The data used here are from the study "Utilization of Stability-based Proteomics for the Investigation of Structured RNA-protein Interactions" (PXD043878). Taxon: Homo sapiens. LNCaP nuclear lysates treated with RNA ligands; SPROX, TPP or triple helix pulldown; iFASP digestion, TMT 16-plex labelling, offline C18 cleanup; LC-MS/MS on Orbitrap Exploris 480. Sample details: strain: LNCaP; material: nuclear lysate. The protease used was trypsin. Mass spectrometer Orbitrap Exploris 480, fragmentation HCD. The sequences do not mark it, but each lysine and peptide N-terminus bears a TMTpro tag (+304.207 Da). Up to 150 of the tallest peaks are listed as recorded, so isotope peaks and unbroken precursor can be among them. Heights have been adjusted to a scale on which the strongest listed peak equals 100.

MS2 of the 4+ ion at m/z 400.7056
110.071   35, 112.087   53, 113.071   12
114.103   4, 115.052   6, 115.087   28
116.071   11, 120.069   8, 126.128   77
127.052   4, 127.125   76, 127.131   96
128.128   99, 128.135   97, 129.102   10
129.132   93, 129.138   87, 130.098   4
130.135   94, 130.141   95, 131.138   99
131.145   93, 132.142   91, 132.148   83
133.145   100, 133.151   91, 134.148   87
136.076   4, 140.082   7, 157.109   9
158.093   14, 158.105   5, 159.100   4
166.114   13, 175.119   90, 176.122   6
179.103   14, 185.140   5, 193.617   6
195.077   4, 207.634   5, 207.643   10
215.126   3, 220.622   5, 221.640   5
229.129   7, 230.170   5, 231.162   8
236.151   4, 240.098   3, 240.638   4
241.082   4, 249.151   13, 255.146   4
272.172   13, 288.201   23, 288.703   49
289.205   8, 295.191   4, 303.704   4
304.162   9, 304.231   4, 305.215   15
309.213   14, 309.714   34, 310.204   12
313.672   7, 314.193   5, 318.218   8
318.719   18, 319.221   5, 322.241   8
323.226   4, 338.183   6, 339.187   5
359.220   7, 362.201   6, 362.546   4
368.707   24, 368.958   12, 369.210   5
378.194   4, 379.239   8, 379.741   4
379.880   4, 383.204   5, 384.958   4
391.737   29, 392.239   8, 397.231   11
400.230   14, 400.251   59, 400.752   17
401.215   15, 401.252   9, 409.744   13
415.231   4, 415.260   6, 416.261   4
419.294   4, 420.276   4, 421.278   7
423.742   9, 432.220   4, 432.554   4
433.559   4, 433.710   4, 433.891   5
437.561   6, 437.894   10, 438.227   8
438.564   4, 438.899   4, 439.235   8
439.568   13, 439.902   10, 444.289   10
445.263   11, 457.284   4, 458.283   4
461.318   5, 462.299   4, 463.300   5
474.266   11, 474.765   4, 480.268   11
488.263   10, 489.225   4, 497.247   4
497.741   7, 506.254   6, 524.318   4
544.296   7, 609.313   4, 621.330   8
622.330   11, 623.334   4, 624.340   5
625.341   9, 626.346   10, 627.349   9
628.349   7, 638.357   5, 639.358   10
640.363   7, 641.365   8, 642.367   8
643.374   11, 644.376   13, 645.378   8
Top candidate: RQQEEM(+15.99)M(+15.99)RR (prob. 0.99)
Mods: oxidation on M6 and oxidation on M7; Formula: C56[13C]7H111N21[15N]2O21S2; Calculated monoisotopic mass: 1598.7942 Da; Mass error: -0.6 ppm; Matched intensity: 62%; Backbone bonds with an ion: 7 of 8; Protein's organism: Homo sapiens; Precursor neutral mass: 1598.793 Da
Marked peaks:
112.087 → immonium R-NH3
126.128 → tag reporter
127.125 → tag reporter
127.131 → tag reporter
128.128 → tag reporter
128.135 → tag reporter
129.132 → tag reporter
129.138 → tag reporter
130.135 → tag reporter
130.141 → tag reporter
131.138 → tag reporter
131.145 → tag reporter
132.142 → tag reporter
132.148 → tag reporter
133.145 → tag reporter
133.151 → tag reporter
134.148 → tag reporter
157.109 → y1-H2O
158.093 → y1-NH3
166.114 → y2^2+
175.119 → y1
176.122 → y1 iso1
231.162 → b1^2+
295.191 → b2^2+
305.215 → intact tag
314.193 → y2-NH3
359.220 → b3^2+
415.231 → b4-NH3^2+
423.742 → b4^2+
461.318 → b1
488.263 → b5^2+